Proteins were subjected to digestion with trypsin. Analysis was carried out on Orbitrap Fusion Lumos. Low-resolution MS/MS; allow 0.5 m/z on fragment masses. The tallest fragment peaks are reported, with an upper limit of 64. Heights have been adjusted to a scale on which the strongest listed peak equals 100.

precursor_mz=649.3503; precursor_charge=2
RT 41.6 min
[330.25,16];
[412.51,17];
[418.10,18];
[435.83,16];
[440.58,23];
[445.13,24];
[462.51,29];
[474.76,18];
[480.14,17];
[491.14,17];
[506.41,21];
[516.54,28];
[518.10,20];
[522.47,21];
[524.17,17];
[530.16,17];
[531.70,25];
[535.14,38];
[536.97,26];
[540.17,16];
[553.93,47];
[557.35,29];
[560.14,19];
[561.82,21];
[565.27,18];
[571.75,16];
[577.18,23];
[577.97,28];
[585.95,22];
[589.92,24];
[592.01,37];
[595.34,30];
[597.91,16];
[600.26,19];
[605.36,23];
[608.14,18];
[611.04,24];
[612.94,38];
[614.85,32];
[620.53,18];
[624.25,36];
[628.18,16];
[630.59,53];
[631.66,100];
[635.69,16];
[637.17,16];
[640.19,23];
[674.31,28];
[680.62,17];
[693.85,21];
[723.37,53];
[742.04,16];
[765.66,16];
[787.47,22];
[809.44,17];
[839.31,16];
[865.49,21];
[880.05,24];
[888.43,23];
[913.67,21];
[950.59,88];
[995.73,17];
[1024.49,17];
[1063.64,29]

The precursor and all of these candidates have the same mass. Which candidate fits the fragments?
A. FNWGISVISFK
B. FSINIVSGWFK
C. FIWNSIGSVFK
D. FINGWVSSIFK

B, i.e. FSINIVSGWFK.

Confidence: 99%
Fragment matches:
ion	m/z
y3	480.14
y5	624.25
y6	723.37
y8	950.59
y9	1063.64
b6	674.31
b3-H2O	330.25
b4-NH3	445.13
b5-H2O	557.35
precursor-H2O^2	640.19